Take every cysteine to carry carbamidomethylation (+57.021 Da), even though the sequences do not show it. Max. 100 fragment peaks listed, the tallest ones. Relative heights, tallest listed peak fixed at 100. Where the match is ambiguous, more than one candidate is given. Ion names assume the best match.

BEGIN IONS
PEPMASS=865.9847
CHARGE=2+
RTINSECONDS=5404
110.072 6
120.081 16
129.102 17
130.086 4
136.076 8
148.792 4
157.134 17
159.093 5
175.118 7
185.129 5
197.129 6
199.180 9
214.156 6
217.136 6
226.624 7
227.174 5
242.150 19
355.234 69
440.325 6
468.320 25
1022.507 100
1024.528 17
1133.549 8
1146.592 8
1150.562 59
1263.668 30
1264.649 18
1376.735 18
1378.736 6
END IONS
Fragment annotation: y9 (1022.507) | b3 (355.234) | y10 (1150.562) | y11 (1263.668) | b4 (468.320) | int LQ (242.150) | y12 (1376.735) | a2 (199.180) | y10-NH3 (1133.549) | immonium Y (136.076) | y1 (175.118) | a4 (440.325) | int LQ-CO (214.156) | b2 (227.174)
Potential peptides:
#1 LLQLIQPAYQSMLGR - highly likely
Modifications: none
Molecular formula: C78H131N21O21S
Monoisotopic mass: 1729.9549 Da
Error: -0.0 ppm
Matched intensity: 72%
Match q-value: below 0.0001

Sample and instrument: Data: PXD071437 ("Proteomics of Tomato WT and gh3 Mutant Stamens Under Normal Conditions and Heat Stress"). The sample is from Solanum lycopersicum. The sample: strain: Micro-Tom; material: stamens from 10 mm floral buds. Enzymatic digestion was performed using trypsin. Spectra were acquired on Q Exactive.